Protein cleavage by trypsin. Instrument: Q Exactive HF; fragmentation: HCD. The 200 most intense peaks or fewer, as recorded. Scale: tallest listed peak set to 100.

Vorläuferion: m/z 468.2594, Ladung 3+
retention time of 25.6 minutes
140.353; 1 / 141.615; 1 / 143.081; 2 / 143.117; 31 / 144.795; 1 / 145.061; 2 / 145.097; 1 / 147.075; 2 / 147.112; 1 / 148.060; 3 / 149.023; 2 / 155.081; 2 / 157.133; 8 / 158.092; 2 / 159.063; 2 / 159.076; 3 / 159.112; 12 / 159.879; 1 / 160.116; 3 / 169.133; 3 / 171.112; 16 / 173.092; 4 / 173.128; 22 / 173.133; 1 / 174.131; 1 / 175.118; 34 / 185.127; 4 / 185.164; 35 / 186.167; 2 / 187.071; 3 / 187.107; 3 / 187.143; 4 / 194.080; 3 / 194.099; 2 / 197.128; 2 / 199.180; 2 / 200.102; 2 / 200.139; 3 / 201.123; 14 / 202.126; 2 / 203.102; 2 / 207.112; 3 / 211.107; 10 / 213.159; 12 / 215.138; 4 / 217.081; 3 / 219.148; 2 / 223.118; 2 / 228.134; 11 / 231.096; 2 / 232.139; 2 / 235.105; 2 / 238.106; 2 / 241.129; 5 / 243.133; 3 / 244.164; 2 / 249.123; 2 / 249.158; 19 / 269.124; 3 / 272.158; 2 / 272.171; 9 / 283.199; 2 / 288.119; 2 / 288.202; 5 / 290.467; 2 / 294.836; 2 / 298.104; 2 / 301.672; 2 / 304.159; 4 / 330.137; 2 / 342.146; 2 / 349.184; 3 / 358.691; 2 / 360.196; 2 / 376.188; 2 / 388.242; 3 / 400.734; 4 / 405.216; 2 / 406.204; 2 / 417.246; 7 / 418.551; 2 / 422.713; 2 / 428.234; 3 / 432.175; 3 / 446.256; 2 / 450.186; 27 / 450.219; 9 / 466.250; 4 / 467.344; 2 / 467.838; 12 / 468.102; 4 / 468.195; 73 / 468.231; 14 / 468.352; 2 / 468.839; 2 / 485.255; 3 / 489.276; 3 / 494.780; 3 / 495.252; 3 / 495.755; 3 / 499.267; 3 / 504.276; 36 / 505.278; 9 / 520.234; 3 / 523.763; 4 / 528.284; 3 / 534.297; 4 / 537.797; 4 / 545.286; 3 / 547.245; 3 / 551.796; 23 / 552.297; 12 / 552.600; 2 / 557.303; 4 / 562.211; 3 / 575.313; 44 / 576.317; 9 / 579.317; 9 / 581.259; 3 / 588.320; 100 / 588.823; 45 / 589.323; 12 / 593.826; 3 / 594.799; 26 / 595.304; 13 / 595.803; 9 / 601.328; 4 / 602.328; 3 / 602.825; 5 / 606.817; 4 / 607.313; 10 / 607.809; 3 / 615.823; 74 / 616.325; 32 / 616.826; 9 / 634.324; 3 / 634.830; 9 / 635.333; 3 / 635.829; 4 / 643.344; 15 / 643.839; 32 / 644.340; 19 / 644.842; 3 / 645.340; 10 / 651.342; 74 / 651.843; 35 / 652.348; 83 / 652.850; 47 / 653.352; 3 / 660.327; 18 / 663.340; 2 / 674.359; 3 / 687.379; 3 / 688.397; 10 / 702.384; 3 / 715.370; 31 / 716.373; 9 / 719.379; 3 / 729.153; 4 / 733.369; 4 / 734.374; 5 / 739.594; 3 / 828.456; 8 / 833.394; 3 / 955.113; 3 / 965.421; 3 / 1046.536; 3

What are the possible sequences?
VQTRTQ[+0.9840]IASLQ[+0.9840]R [firm]

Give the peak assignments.
157.133: int(IA-CO)
158.092: y1-NH3
159.076: int(AS)
173.128: int(SL-CO)
174.131: int(SL-CO) 13C
175.118: y1
185.127: int(IA)
200.139: a2
201.123: int(SL)
202.126: int(SL) 13C
203.102: int(TQ[+0.9840]-CO)
211.107: b2-NH3
215.138: int(Q[+0.9840]I-CO)
228.134: b2
231.096: int(TQ[+0.9840])
243.133: int(Q[+0.9840]I)
272.158: int(IAS)
304.159: y2
349.184: b6-H2O++
417.246: y3
485.255: b9-NH3++
504.276: y4
505.278: y4 13C
537.797: y9++
557.303: y5-H2O
575.313: y5
576.317: y5 13C
579.317: y10-H2O++
588.320: y10++
588.823: y10++ 13C
589.323: y10++ 13C2
643.344: y11-H2O++
643.839: y11-NH3++
644.340: y11-NH3++ 13C
644.842: y11-NH3++ 13C2
652.348: y11++
652.850: y11++ 13C
653.352: y11++ 13C2
687.379: a6
688.397: y6
715.370: b6
716.373: b6 13C
828.456: b7

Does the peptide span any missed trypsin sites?
No cut occurred after R4, so the count is 1.

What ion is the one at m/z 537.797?
m/z: 537.797 | Ion: y9++ | Description: the last 9 residues (RTQIASLQR), charge 2+

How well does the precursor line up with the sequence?
Theoretical m/z 468.2598; mass error -0.9 ppm.